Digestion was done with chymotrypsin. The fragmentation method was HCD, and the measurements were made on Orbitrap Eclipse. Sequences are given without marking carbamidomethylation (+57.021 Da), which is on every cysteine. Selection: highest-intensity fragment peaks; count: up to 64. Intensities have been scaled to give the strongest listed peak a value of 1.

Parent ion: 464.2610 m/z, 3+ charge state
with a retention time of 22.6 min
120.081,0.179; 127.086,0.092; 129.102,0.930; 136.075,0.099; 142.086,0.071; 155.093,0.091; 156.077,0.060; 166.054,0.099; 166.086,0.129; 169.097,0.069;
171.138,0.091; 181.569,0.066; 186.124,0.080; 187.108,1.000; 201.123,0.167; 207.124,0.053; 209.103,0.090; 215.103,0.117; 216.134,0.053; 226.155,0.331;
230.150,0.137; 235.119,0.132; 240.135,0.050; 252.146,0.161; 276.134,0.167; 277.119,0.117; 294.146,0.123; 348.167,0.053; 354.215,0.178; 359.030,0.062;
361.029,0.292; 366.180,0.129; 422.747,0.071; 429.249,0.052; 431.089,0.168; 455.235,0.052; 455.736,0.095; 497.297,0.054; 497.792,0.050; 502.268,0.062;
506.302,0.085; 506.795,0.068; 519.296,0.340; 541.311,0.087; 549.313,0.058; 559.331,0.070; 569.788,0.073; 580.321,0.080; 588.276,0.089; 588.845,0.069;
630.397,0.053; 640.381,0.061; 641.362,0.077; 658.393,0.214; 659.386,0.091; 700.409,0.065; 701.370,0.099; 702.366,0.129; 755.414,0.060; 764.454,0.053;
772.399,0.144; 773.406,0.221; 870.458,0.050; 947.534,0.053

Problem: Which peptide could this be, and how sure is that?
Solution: DVTKSKNVPKQF
Est. probability: 99%
Alternative assignments: nothing close

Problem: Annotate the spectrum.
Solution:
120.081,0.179 [Imm-F]; 127.086,0.092 [?]; 129.102,0.930 [?]; 136.075,0.099 [?]; 142.086,0.071 [?]; 155.093,0.091 [?]; 156.077,0.060 [?]; 166.054,0.099 [?]; 166.086,0.129 [y1]; 169.097,0.069 [?];
171.138,0.091 [?]; 181.569,0.066 [?]; 186.124,0.080 [?]; 187.108,1.000 [a2]; 201.123,0.167 [?]; 207.124,0.053 [?]; 209.103,0.090 [?]; 215.103,0.117 [b2]; 216.134,0.053 [?]; 226.155,0.331 [?];
230.150,0.137 [?]; 235.119,0.132 [?]; 240.135,0.050 [?]; 252.146,0.161 [?]; 276.134,0.167 [y2-H2O]; 277.119,0.117 [y2-NH3]; 294.146,0.123 [y2]; 348.167,0.053 [?]; 354.215,0.178 [int PKQ]; 359.030,0.062 [?];
361.029,0.292 [?]; 366.180,0.129 [?]; 422.747,0.071 [?]; 429.249,0.052 [int SKNV]; 431.089,0.168 [?]; 455.235,0.052 [?]; 455.736,0.095 [?]; 497.297,0.054 [?]; 497.792,0.050 [?]; 502.268,0.062 [y4-NH3];
506.302,0.085 [?]; 506.795,0.068 [?]; 519.296,0.340 [y4]; 541.311,0.087 [?]; 549.313,0.058 [b10++]; 559.331,0.070 [?]; 569.788,0.073 [?]; 580.321,0.080 [y10-NH3++]; 588.276,0.089 [?]; 588.845,0.069 [y10++];
630.397,0.053 [?]; 640.381,0.061 [?]; 641.362,0.077 [b6-H2O]; 658.393,0.214 [?]; 659.386,0.091 [?]; 700.409,0.065 [?]; 701.370,0.099 [?]; 702.366,0.129 [?]; 755.414,0.060 [b7-H2O]; 764.454,0.053 [?];
772.399,0.144 [?]; 773.406,0.221 [b7]; 870.458,0.050 [?]; 947.534,0.053 [y8]

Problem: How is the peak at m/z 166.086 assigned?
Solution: m/z 166.086 corresponds to y1, i.e. the last residue (F), charge 1+.

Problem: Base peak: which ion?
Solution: That's a2 at m/z 187.108, in other words the first 2 residues (DV), charge 1+, minus CO.